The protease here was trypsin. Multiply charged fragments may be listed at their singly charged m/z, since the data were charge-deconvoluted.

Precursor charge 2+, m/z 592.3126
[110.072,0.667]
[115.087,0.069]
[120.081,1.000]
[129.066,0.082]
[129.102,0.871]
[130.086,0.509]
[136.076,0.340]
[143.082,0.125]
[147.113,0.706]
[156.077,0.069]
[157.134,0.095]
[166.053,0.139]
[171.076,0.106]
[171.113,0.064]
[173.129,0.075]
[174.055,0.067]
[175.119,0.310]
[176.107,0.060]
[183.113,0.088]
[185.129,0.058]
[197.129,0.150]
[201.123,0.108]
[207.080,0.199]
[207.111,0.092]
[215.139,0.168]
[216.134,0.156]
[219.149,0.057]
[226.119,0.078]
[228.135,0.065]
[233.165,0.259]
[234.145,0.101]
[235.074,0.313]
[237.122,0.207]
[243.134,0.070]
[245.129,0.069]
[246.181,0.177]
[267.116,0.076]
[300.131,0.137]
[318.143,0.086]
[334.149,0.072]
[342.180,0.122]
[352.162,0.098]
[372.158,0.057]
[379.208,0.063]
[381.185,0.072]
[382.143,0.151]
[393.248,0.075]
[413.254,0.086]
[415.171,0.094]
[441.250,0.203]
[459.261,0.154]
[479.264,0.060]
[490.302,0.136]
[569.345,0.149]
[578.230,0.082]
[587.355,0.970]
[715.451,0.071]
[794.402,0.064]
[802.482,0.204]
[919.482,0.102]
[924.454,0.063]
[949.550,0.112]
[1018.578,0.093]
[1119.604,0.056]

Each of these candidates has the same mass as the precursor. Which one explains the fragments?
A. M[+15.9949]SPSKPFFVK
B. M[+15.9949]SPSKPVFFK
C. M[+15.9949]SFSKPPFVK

Answer C: M[+15.9949]SFSKPPFVK. The b and y ions that match come to 5 for A, 4 for B and 10 for C.

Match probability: 0.99
Annotation: 120.081 is imm(F), 587.355 is y5, 129.102 is y1-H2O, 147.113 is y1, 130.086 is y1-NH3, 235.074 is b2, 802.482 is y7, 441.250 is int. PPFV, 207.080 is a2, 246.181 is y2, 216.134 is int. SK, 382.143 is b3, 490.302 is y4, 342.180 is int. PPF, 949.550 is y8, 171.076 is b2-CH4SO, 1018.578 is y9-H2O, 318.143 is b3-CH4SO, 393.248 is y3, 715.451 is y6, 245.129 is int. PF